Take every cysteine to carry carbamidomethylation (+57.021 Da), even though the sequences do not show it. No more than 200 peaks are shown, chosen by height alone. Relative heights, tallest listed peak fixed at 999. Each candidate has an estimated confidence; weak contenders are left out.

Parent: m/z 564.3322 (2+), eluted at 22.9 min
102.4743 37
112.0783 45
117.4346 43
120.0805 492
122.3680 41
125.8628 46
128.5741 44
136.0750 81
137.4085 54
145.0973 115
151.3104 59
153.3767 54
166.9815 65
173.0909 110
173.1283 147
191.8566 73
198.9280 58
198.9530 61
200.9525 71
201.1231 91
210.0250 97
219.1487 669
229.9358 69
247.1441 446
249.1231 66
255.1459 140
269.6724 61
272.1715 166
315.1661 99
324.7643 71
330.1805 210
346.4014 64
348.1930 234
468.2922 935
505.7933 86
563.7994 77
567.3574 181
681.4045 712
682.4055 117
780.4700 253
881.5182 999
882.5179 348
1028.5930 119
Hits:
- VFTVNVPVPR | secure, 99%
Modifications: none; Formula: C53H86N14O13; Theoretical neutral mass: 1126.6499 Da; Mass error: -0.0 ppm; Bonds covered: 7 of 9; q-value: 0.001; Precursor neutral mass: 1126.650 Da; Order taken from the database: P7-V8, P9-R10
Assigned peaks: 272.17: y2, 468.29: y4, 567.36: y5, 681.40: y6, 780.47: y7, 881.52: y8, 1028.59: y9, 247.14: b2, 348.19: b3, 255.15: y2-NH3, 505.79: y9-H2O^2, 330.18: b3-H2O, 219.15: a2, 173.13: internal-TV-CO, 201.12: internal-TV, 249.12: internal-FT, 315.17: internal-TVN, 120.08: imm F, 682.41: y6 isotope, 882.52: y8 isotope

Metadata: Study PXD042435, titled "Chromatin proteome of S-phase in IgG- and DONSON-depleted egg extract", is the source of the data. Species sampled: Xenopus laevis. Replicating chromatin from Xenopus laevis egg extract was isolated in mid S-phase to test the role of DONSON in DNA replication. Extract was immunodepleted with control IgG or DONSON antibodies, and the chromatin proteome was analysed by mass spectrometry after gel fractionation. Experimental condition: material: egg extract replicating chromatin; fraction: band 10. The proteins were cleaved with trypsin. Instrument = Orbitrap Fusion Lumos.